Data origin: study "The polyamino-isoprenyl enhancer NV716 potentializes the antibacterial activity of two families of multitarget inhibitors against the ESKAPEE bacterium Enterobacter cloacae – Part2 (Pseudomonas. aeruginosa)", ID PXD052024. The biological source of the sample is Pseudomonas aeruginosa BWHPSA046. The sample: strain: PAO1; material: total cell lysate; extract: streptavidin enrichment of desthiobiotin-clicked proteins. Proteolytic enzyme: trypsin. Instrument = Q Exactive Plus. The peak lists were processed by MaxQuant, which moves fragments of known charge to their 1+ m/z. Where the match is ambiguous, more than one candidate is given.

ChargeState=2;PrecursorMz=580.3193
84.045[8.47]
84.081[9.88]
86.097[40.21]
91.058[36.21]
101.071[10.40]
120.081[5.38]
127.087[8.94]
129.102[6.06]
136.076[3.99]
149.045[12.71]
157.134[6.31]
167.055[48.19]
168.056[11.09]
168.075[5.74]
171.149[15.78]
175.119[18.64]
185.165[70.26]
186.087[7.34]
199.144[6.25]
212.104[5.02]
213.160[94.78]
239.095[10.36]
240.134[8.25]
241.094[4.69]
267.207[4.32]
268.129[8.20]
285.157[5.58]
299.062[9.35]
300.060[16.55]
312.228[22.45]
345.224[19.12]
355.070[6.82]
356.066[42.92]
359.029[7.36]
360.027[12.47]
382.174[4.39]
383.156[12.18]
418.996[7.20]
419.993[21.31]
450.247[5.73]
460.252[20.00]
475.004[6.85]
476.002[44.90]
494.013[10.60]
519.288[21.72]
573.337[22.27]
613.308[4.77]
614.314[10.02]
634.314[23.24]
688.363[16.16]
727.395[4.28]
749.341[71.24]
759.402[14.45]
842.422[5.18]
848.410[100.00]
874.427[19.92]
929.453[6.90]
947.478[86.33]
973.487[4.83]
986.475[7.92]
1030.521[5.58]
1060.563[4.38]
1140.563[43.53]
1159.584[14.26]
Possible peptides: {"VLVVDDSSVAR": "99%"}
Mods: none | Monoisotopic mass: 1158.6245 Da | Explained intensity: 48% | Order not fixed by the main ion series: V9-A10
Ions assigned:
- 848.410: y8
- 213.160: b2
- 947.478: y9
- 749.341: y7
- 185.165: a2
- 86.097: imm. L/I
- 634.314: y6
- 312.228: b3
- 519.288: y5
- 345.224: y3
- 175.119: y1
- 171.149: int VV-28
- 199.144: int VV
- 1060.563: y10